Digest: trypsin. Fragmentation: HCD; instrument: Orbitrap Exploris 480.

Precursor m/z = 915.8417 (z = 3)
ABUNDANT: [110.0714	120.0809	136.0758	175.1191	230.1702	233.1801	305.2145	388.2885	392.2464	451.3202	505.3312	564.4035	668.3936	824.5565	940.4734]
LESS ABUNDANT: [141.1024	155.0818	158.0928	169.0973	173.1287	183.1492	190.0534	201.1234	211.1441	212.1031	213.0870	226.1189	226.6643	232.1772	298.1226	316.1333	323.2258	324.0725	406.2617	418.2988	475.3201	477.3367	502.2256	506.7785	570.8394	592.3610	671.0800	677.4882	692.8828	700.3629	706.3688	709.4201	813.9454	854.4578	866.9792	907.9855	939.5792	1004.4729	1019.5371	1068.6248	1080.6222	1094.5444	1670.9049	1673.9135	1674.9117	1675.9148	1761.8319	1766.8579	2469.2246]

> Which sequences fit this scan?
[+304.2071]-SIYGEK[+304.2071]FEDEN[+0.9840]FILK[+304.2071]
Confidence: near certain

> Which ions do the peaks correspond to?
451.3202 is y1 +K[+304.2071], 564.4035 is y2 +L, 677.4882 is y3 +I, 824.5565 is y4 +F, 939.5792 is y5 +N[+0.9840], 1068.6248 is y6 +E, 392.2464 is b1 +[+304.2071]-S, 505.3312 is b2 +I, 668.3936 is b3 +Y, 854.4578 is b5 +GE, 477.3367 is a2, 709.4201 is int. EK[+304.2071]F, 120.0809 is F immonium, 136.0758 is Y immonium, 305.2145 is intact tag

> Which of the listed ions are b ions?
b1, b2, b3 and b5.